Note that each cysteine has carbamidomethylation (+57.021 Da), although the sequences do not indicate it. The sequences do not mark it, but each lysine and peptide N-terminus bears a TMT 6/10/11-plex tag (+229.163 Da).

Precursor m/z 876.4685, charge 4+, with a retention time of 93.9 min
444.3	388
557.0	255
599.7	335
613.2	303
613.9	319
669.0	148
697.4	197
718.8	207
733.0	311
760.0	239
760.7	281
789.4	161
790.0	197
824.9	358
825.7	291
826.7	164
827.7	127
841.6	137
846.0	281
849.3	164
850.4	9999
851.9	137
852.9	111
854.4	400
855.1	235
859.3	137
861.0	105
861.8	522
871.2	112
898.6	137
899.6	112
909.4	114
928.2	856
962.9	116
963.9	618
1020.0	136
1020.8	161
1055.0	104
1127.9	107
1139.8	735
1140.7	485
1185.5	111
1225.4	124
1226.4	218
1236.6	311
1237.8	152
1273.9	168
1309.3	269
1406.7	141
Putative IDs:
#1 RMPGTDAPGIPAALAFGSQVSDTLLDCRK | 0.99
Precursor mass error: -0.8 ppm
Intensity explained: 15%
Backbone bonds with an ion: 6 of 28
Protein match: Dynactin subunit 1 (Dctn1, O08788)
Protein positions: 804-832
Species: Mus musculus
Precursor neutral mass: 3501.845 Da
Fragment ions:
444.3	388 b6++
557.0	255 b9++
599.7	335 none
613.2	303 none
613.9	319 none
669.0	148 none
697.4	197 none
718.8	207 none
733.0	311 b13++
760.0	239 none
760.7	281 none
789.4	161 none
790.0	197 none
824.9	358 b15++
825.7	291 none
826.7	164 none
827.7	127 none
841.6	137 none
846.0	281 none
849.3	164 none
850.4	9999 none
851.9	137 none
852.9	111 none
854.4	400 y13++
855.1	235 none
859.3	137 none
861.0	105 none
861.8	522 none
871.2	112 none
898.6	137 none
899.6	112 none
909.4	114 none
928.2	856 y14++
962.9	116 none
963.9	618 none
1020.0	136 none
1020.8	161 none
1055.0	104 none
1127.9	107 none
1139.8	735 y19++
1140.7	485 none
1185.5	111 none
1225.4	124 none
1226.4	218 none
1236.6	311 none
1237.8	152 none
1273.9	168 none
1309.3	269 none
1406.7	141 none

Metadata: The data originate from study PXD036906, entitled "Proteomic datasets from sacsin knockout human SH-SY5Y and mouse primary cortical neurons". Sample: Mus musculus. Proteins were subjected to digestion with trypsin. Fragmentation method: CID. Fragment tolerance: 0.5 m/z.